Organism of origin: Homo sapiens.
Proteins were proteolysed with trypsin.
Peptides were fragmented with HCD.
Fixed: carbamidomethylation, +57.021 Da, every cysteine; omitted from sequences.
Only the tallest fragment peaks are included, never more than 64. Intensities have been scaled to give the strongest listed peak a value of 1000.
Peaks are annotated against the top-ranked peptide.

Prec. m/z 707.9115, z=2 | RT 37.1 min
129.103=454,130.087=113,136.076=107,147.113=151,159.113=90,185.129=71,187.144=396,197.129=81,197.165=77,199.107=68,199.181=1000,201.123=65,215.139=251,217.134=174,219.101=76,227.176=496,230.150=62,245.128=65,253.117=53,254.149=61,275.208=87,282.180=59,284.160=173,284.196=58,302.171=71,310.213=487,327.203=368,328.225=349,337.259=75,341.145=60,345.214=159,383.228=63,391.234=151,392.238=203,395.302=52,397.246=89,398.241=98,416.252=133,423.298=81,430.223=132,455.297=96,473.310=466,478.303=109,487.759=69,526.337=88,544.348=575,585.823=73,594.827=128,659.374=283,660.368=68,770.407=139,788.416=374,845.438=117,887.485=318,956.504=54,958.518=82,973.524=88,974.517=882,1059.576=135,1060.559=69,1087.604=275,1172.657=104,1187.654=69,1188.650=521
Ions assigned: 147.113 is y1+; 275.208 is y2+; 473.310 is y4+; 544.348 is y5+; 659.374 is y6+; 788.416 is y7+; 887.485 is y8+; 974.517 is y9+; 487.759 is y9++; 1087.604 is y10+; 1188.650 is y11+; 594.827 is y11++; 227.176 is b2+; 328.225 is b3+; 129.103 is y1-H2O+; 130.087 is y1-NH3+; 455.297 is y4-H2O+; 526.337 is y5-H2O+; 770.407 is y7-H2O+; 956.504 is y9-H2O+; 585.823 is y11-H2O++; 310.213 is b3-H2O+; 423.298 is b4-H2O+; 199.181 is a2+; 187.144 is internal-IT-CO; 197.129 is internal-IT-H2O; 199.107 is internal-PT; 201.123 is internal-LS; 215.139 is internal-IT; 230.150 is internal-TK; 284.160 is internal-TLS-H2O; 302.171 is internal-TLS; 327.203 is internal-PTK; 398.241 is internal-APTK
Leading candidate: LITLSVQ(+0.98)DAPTKK 99%
Modified residues: deamidation on Q7
Monoisotopic mass: 1413.8079 Da
Precursor mass error: +0.4 ppm
Intensity explained: 76%
Protein match: Microprocessor complex subunit DGCR8 (DGCR8, Q8WYQ5)
Position in protein: 489-501
Protein's organism: Homo sapiens
Observed mass: 1413.808 Da